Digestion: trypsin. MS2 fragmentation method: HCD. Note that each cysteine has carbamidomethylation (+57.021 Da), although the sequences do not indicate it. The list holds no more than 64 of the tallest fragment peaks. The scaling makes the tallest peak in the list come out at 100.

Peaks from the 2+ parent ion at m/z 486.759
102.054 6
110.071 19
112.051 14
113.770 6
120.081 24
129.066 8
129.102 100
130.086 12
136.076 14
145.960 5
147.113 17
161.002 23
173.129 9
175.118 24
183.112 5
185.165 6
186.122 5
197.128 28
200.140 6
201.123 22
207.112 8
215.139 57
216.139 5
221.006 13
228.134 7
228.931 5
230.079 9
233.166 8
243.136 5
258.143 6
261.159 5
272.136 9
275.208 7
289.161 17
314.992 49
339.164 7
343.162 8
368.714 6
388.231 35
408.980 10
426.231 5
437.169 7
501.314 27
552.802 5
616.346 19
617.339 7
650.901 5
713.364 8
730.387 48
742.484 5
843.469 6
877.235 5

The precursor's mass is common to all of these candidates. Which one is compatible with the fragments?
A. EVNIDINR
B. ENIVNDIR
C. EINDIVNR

(C)
A count of matched b and y ions gives 4 for A, 3 for B and 8 for C.

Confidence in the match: 99%
Peak assignments:
215.14 a2
730.39 y6
388.23 y3
501.31 y4
175.12 y1
616.35 y5
289.16 y2
272.14 y2-NH3
343.16 int IND
713.36 y6-NH3
339.16 b3-H2O
843.47 y7
102.05 a1
243.14 b2